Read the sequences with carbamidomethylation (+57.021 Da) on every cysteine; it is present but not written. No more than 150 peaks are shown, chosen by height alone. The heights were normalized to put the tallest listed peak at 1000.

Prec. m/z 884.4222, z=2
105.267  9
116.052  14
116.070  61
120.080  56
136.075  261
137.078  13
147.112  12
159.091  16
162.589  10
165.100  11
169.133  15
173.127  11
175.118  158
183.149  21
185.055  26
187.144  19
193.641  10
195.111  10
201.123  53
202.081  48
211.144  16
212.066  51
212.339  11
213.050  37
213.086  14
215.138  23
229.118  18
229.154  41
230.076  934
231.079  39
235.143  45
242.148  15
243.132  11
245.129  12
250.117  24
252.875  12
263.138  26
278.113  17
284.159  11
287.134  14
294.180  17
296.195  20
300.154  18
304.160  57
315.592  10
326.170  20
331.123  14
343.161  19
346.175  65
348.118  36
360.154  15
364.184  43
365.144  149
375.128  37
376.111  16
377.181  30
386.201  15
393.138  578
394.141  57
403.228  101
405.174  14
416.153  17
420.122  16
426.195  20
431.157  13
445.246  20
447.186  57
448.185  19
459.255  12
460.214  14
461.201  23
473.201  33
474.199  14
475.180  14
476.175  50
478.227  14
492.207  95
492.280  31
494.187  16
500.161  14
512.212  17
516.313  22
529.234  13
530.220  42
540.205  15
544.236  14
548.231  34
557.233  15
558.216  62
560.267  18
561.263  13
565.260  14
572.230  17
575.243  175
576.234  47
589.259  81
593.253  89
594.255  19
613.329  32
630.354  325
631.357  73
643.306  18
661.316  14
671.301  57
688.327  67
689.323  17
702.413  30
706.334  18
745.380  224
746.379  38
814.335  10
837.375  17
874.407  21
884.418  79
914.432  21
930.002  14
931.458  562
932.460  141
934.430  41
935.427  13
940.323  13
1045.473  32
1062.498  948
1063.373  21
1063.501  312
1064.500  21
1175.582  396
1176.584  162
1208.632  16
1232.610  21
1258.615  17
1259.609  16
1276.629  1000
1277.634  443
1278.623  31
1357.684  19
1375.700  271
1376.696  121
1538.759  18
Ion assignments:
175.118	y1
304.160	y2
403.228	y3
516.313	y4
630.354	y5
745.380	y6
931.458	y7
1062.498	y8
1175.582	y9
1276.629	y10
1375.700	y11
1538.759	y12
230.076	b2
393.138	b3
492.207	b4
593.253	b5
706.334	b6
837.375	b7
287.134	y2-NH3
386.201	y3-NH3
613.329	y5-NH3
914.432	y7-NH3
1045.473	y8-NH3
1258.615	y10-H2O
1357.684	y11-H2O
212.066	b2-H2O
213.050	b2-NH3
375.128	b3-H2O
376.111	b3-NH3
474.199	b4-H2O
475.180	b4-NH3
575.243	b5-H2O
688.327	b6-H2O
202.081	a2
365.144	a3
565.260	a5
884.418	precursor^2+
173.127	int(VT-CO)
187.144	int(TI-CO)
201.123	int(VT)
215.138	int(TI)
229.118	int(VE)
235.143	int(YV-CO)
245.129	int(IM)
250.117	int(NY-CO)
263.138	int(YV)
278.113	int(NY)
343.161	int(DNI)
346.175	int(TIM)
364.184	int(YVT)
377.181	int(NYV)
416.153	int(WDN)
445.246	int(VTIM)
478.227	int(NYVT)
529.234	int(WDNI)
136.075	imm(Y)
159.091	imm(W)
137.078	imm(Y) isotope
231.079	b2 isotope
394.141	b3 isotope
594.255	b5 isotope
631.357	y5 isotope
746.379	y6 isotope
932.460	y7 isotope
1063.501	y8 isotope
1064.500	y8 2nd isotope
1176.584	y9 isotope
1259.609	y10-H2O isotope
1277.634	y10 isotope
1376.696	y11 isotope
Proposed sequence: DNYVTIMWDNIVER
Est. probability: 0.99
PTMs: none; Formula: C78H118N20O25S; Monoisotopic mass: 1766.8298 Da; Precursor mass error: +0.0 ppm; Share of listed intensity explained: 85%; Bond coverage: 12 of 13; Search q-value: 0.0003; Protein: Metalloendopeptidase (LOC116306207, A0A6P8J3F8); Measured neutral mass: 1766.830 Da; Order taken from the database: D1-N2

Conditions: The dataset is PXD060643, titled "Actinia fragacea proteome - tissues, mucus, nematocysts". Origin (species): Actinia fragacea. Sample conditions: extract: SDT buffer protein extract, trypsin digest. The proteins had been digested by trypsin. Instrument for these spectra: Q Exactive HF.